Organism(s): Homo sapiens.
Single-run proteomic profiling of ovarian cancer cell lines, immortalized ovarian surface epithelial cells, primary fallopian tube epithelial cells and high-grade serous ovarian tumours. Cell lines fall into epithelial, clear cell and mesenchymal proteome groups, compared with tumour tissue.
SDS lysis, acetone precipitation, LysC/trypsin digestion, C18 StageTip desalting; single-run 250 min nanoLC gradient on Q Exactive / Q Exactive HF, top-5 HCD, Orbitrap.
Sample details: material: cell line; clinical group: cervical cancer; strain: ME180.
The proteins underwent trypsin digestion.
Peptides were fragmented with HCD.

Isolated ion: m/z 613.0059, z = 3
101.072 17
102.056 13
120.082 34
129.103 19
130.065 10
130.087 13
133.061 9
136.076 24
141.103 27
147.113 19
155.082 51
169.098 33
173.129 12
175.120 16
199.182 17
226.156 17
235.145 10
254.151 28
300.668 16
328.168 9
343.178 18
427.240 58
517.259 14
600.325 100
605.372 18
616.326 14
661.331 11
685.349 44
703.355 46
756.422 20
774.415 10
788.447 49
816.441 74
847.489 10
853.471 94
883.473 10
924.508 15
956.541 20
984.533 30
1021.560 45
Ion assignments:
y1 +R: 175.120
y5: 600.325
y5++: 300.668
y7 +GV: 756.422
y8 +P: 853.471
y8++: 427.240
y9 +A: 924.508
y10 +P: 1021.560
b5: 517.259
b6 +V: 616.326
b7 +S: 703.355
b8 +L: 816.441
b10 +PA: 984.533
b7-H2O: 685.349
b7-H2O++: 343.178
a8: 788.447
a10: 956.541
int PA-CO: 141.103
int PG: 155.082
int PA: 169.098
int PGV: 254.151
Interpretation: RTMAGVSLPAPGVPAWAR
Probability correct: 0.99
Modifications: none
Molecular formula: C82H133N25O21S
Precursor mass error: +7.1 ppm
Cleavages seen: 9 of 17
Protein: Male-enhanced antigen 1 (MEA1, Q16626)
Protein's organism: Homo sapiens
Neutral mass: 1835.996 Da